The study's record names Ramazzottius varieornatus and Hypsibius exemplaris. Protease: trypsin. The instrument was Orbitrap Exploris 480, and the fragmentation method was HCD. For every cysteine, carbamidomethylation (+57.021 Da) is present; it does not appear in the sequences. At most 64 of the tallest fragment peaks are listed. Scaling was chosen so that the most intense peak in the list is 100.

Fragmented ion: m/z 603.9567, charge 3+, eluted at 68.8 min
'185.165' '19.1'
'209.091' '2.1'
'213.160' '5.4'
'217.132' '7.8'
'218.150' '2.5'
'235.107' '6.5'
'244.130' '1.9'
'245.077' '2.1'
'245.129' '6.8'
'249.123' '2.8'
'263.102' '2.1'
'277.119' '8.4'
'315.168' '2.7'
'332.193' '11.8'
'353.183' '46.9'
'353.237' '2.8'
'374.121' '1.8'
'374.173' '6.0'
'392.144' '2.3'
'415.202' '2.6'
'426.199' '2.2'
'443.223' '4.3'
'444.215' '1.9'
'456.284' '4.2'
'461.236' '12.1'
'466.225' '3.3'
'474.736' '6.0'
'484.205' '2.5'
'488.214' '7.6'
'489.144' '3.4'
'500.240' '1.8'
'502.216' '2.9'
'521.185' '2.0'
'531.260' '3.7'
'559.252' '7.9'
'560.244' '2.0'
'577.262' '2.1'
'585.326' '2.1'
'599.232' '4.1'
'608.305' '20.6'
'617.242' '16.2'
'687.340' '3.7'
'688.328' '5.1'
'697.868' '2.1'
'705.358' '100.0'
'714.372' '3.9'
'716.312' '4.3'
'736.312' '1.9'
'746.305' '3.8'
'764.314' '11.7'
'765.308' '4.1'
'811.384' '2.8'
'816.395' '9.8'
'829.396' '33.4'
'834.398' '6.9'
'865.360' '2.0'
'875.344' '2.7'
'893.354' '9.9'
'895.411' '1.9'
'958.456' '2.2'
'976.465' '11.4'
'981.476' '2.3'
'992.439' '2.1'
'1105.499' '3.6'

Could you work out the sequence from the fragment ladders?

The precursor at m/z 603.9567 with charge 3+ has a neutral mass of 1808.848 Da.

y ladder, read from the C-terminal end, beginning with water plus a proton (19.018):
y2 218.150: +199.132 = a gap consistent with A + K
y3 332.193: +114.043 = N
y4 461.236: +129.043 = E
y5 608.305: +147.069 = F
y6 705.358: +97.053 = P
y7 834.398: +129.040 = E
y8 981.476: +147.078 = F
Going from the last y ion to the whole peptide (MH+): 828.38 = unidentified residues

b ladder (N-terminus first), start = proton (1.007):
b2 213.160: +212.153 = a gap consistent with L/I + V
b4 456.284: +243.124 = a gap consistent with D + K, or R + S
b5 585.326: +129.042 = E
b6 714.372: +129.046 = E
b7 829.396: +115.024 = D
b8 976.465: +147.069 = F
b9 1105.499: +129.034 = E

So far the sequence reads {212.153}{243.124}EEDFEPFEN{199.132}, with masses in place of the unread parts.

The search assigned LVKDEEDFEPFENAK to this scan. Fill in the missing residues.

Gap 212.153 -> LV (212.152)
Gap 243.124 -> KD (243.122)
Gap 199.132 -> AK (199.132)
Peptide mass: 1808.847 Da (calculated).

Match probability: 0.99
Interpreted peaks: 185.165 is a2; 213.160 is b2; 217.132 is internal PF-CO; 218.150 is y2; 235.107 is internal DF-CO; 244.130 is internal KD; 245.077 is internal DE; 245.129 is internal PF; 249.123 is internal FE-CO; 263.102 is internal DF; 277.119 is internal FE; 315.168 is y3-NH3; 332.193 is y3; 353.183 is y6++; 374.121 is internal DEE; 374.173 is internal FEP; 392.144 is internal EDF; 415.202 is b7++; 443.223 is y4-H2O; 444.215 is y4-NH3; 456.284 is b4; 461.236 is y4; 488.214 is internal PFEN; 489.144 is internal DEED; 502.216 is internal KDEE; 521.185 is internal EEDF; 559.252 is internal PFENA; 585.326 is b5; 608.305 is y5; 687.340 is y6-H2O; 688.328 is y6-NH3; 705.358 is y6; 714.372 is b6; 811.384 is b7-H2O; 816.395 is y7-H2O; 829.396 is b7; 834.398 is y7; 958.456 is b8-H2O; 976.465 is b8; 981.476 is y8; 1105.499 is b9